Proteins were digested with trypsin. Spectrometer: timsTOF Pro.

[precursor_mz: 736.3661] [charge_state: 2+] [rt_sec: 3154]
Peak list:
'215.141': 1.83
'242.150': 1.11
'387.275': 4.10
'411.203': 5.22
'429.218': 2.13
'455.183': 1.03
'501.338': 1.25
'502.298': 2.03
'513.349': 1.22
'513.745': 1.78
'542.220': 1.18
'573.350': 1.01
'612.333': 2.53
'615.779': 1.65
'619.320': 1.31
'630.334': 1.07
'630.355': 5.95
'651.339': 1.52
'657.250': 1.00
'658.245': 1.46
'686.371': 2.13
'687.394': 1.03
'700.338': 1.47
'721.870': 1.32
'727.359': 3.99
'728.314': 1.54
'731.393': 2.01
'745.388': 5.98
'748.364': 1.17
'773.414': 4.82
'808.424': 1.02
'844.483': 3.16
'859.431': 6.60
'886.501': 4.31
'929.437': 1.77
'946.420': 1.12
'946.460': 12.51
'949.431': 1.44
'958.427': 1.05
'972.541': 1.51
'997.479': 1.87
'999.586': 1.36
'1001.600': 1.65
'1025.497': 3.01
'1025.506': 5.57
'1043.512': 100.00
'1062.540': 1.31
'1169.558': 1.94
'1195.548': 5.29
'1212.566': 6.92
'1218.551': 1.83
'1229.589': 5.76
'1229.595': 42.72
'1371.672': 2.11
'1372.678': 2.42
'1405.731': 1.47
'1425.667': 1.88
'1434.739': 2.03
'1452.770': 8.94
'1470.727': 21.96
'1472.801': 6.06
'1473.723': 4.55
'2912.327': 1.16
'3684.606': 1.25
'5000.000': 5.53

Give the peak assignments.
y3 +IVR 387.275, y4 +D 502.298, y5 +Q 630.355, y6 +D 745.388, y7 +N 859.431, y8 +S 946.460, y9 +P 1043.512, y10 +W 1229.589, b3 +EIW 429.218, y8-NH3 929.437, y9-H2O 1025.497, y9-NH3++ 513.745, y10-NH3 1212.566, b3-H2O 411.203, a2 215.141, parent-H2O++ 727.359, int. PSNDQ 542.220, int. PSNDQD 657.250

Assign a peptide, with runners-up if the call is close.
EIWPSNDQDIVR
Certainty: 99%

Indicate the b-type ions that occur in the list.
b3.